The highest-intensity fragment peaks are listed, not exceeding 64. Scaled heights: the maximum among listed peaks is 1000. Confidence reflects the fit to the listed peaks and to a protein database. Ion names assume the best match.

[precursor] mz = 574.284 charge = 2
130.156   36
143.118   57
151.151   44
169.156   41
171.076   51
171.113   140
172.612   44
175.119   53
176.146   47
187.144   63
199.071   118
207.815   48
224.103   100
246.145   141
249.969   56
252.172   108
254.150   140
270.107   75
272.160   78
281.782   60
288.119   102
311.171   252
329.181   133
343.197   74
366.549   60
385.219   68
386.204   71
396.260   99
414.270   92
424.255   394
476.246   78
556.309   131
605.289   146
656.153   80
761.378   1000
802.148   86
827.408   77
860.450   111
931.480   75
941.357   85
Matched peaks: y1 175.119, b2-H2O 199.071, b3-H2O 270.107, b3 288.119, y4 476.246, y5 605.289, y7 761.378, y8 860.450, y9 931.480
Call: ESAVGVETAER [high]
Formula: C46H78N14O20
Matched intensity: 37%
Observed mass: 1146.553 Da
Order not fixed by the main ion series: E1-S2, G5-V6, T8-E10

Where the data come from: Source organism: Candidatus Thiodictyon syntrophicum str. Cad16. Sample details: strain: Cad16T; genome: GCA_002813775.1; material: cells from in situ dialysis bag culture; medium: autotrophic Pfennig's medium II; setting: Lake Cadagno chemocline, in situ. Protease for the digest: trypsin. Mass spectrometer Q Exactive, fragmentation HCD.